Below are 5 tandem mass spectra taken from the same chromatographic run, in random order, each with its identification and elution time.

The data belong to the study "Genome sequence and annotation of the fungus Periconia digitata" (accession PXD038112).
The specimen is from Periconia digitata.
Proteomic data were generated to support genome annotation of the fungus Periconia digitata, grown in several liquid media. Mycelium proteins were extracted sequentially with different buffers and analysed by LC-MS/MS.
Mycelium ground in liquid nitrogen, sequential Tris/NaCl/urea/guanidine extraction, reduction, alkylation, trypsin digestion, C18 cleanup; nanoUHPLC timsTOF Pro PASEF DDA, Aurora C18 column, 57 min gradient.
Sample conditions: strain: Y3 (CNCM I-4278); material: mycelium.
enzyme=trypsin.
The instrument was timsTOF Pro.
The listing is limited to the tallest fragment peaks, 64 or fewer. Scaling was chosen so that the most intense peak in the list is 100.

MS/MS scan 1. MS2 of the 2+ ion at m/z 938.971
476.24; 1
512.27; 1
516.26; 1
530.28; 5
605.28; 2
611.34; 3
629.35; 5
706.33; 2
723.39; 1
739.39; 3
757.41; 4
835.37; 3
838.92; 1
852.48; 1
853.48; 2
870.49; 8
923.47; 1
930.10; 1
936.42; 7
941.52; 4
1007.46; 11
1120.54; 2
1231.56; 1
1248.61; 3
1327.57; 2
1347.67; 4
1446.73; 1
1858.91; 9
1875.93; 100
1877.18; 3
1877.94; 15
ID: LSETVVQIATETEATER [secure, 99%]
Peaks accounted for: y9 at 1007.46 | b8 at 870.49 | y8 at 936.42 | b6 at 629.35 | b5 at 530.28 | b9 at 941.52 | b7 at 757.41 | y12 at 1347.67 | y11 at 1248.61 | y7 at 835.37 | b7-H2O at 739.39 | b6-H2O at 611.34 | y6 at 706.33 | y10 at 1120.54 | y5 at 605.28 | b5-H2O at 512.27 | y13 at 1446.73 | b8-H2O at 852.48 | y4 at 476.24 | y15²⁺ at 838.92
RT: 30.4 min

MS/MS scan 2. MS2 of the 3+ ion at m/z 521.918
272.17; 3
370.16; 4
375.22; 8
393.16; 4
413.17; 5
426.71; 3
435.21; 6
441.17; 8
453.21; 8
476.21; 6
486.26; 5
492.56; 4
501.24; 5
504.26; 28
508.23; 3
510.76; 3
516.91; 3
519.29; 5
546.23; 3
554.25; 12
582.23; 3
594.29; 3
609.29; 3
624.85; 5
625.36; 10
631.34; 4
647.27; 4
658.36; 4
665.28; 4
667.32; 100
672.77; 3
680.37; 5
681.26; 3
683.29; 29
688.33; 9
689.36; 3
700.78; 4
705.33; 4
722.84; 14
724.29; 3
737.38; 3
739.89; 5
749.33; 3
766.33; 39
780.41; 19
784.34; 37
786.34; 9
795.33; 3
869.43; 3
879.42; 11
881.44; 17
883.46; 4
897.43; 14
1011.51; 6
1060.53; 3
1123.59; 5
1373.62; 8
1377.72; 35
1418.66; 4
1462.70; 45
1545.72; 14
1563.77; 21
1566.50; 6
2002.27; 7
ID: TSDHIETLYELDK [secure, 99%]
Peaks accounted for: y5 at 667.32 | y12 at 1462.70 | b7-H2O at 766.33 | b7 at 784.34 | b6 at 683.29 | y4 at 504.26 | y6 at 780.41 | y7 at 881.44 | y12-H2O²⁺ at 722.84 | b8 at 897.43 | b5 at 554.25 | b8-H2O at 879.42 | y11²⁺ at 688.33 | int SDHI at 453.21 | b4 at 441.17 | y3 at 375.22 | y4-H2O at 486.26 | a4 at 413.17 | b6-H2O at 665.28 | a8 at 869.43
RT: 24.9 min

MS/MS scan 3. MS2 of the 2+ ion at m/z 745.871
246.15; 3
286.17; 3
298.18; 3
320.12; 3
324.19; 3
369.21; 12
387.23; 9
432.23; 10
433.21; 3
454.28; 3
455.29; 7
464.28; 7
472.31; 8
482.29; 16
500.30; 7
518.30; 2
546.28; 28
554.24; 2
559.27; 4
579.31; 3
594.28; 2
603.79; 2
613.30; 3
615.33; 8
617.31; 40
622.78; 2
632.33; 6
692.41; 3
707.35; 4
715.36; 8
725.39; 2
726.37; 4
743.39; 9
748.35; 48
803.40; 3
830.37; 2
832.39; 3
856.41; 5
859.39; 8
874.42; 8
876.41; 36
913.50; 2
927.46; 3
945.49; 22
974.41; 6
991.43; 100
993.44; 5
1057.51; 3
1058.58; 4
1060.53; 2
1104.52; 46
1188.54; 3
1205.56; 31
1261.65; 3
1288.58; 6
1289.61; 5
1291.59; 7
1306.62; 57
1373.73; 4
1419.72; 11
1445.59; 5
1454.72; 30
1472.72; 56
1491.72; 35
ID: ALTTLDQMANWAR [secure, 99%]
Peaks accounted for: y8 at 991.43 | y11 at 1306.62 | y6 at 748.35 | y9 at 1104.52 | y5 at 617.31 | y7 at 876.41 | y10 at 1205.56 | y4 at 546.28 | b5-H2O at 482.29 | b4-H2O at 369.21 | y12 at 1419.72 | y3 at 432.23 | b4 at 387.23 | b7 at 743.39 | b8 at 874.42 | y7-NH3 at 859.39 | b6 at 615.33 | a5 at 472.31 | b5 at 500.30 | y11-H2O at 1288.58 | y8-NH3 at 974.41 | b8-H2O at 856.41 | b7-NH3 at 726.37 | y2 at 246.15 | b9-H2O at 927.46 | y10-NH3 at 1188.54 | b3 at 286.17 | y10-H2O²⁺ at 594.28 | b7-H2O at 725.39
RT: 33.6 min

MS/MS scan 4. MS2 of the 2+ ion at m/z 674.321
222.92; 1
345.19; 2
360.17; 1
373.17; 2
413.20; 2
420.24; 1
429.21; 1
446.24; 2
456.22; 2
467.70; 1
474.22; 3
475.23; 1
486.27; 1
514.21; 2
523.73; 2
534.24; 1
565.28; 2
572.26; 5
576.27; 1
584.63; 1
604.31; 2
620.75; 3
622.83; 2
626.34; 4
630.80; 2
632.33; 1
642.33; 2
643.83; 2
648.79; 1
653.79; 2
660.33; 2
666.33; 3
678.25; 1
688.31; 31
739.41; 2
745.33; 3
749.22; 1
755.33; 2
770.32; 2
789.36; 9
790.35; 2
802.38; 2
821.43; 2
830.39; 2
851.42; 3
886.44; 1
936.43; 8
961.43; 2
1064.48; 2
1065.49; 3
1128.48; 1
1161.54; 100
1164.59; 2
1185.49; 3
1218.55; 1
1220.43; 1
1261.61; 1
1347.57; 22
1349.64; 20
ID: SVPGAFTPGC(cam)QAR [secure, 99%]
Peaks accounted for: y11 at 1161.54 | y6 at 688.31 | y7 at 789.36 | y8 at 936.43 | y11-H2O²⁺ at 572.26 | b7 at 660.33 | y10 at 1064.48 | int PGC(cam)QA at 514.21 | a7 at 632.33 | y4 at 534.24
RT: 17.2 min

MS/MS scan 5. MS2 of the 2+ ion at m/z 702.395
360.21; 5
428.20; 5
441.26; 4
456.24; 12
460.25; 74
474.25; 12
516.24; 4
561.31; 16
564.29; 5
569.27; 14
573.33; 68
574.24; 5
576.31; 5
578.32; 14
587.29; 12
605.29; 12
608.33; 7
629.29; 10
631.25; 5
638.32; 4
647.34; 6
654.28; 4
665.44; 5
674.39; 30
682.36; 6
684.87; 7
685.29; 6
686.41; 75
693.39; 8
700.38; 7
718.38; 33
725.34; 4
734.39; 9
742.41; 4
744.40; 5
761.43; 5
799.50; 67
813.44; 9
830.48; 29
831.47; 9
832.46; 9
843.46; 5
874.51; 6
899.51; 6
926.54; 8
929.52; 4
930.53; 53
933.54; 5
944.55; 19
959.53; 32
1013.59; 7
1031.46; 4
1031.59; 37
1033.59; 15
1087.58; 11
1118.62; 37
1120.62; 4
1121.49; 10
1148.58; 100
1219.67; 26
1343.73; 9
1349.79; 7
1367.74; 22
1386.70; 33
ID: IATSTMLLLPTSR [secure, 99%]
Peaks accounted for: y6 at 686.41 | y4 at 460.25 | y5 at 573.33 | y7 at 799.50 | y8 at 930.53 | y10 at 1118.62 | y9 at 1031.59 | b7 at 718.38 | y11 at 1219.67 | b9 at 944.55 | b6 at 605.29 | b6-H2O at 587.29 | b5-H2O at 456.24 | b5 at 474.25 | b8 at 831.47 | b8-H2O at 813.44 | prec-H2O²⁺ at 693.39 | b9-H2O at 926.54 | y9-H2O at 1013.59
RT: 32.9 min